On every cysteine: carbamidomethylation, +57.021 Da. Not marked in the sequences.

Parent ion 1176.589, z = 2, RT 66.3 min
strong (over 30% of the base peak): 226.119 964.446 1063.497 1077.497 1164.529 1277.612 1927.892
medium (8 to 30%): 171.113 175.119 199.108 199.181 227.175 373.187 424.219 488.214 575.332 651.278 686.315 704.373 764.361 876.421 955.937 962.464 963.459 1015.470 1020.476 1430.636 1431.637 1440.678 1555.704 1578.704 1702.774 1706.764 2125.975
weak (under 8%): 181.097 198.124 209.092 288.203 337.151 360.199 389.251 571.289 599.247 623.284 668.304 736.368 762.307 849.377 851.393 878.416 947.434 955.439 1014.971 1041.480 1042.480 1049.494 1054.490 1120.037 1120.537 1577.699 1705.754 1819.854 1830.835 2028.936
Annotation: 171.113 (int(PT-CO)), 175.119 (y1), 181.097 (int(PT-H2O)), 198.124 (int(PQ-CO)), 199.108 (int(PT)), 199.181 (a2), 226.119 (int(PQ)), 227.175 (b2), 288.203 (y2), 373.187 (int(PQF)), 389.251 (y3), 424.219 (int(PTPQ)), 488.214 (int(PQFD)), 571.289 (int(PTPQF)), 575.332 (y4), 651.278 (int(PQFDY)), 686.315 (int(PTPQFD)), 704.373 (y5), 764.361 (int(PQFDYI)), 876.421 (y7), 955.439 (y17-H2O^2), 955.937 (y17-NH3^2), 963.459 (y8), 964.446 (y17^2), 1014.971 (y18^2), 1015.470 (y18^2 isotope), 1020.476 (y9), 1054.490 (y19-H2O^2), 1063.497 (y19^2), 1077.497 (y10), 1120.037 (y20^2), 1120.537 (y20^2 isotope), 1164.529 (y11), 1277.612 (y12), 1440.678 (y13), 1555.704 (y14), 1702.774 (y15), 1830.835 (y16), 1927.892 (y17), 2028.936 (y18), 2125.975 (y19)
Peptide: LIPTPQFDYISGGSGDEWTLR
Reliability: good
Bond coverage: 19 of 20 | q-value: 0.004 | From protein: Uncharacterized protein (GPY51_18325, A0A6L9JPH8) | Position in protein: 63-83

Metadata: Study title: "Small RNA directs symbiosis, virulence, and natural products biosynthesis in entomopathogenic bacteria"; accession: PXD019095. Sample from Photorhabdus laumondii. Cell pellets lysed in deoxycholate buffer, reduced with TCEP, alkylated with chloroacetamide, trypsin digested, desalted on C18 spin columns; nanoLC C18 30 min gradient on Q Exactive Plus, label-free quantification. Cleavage enzyme: trypsin.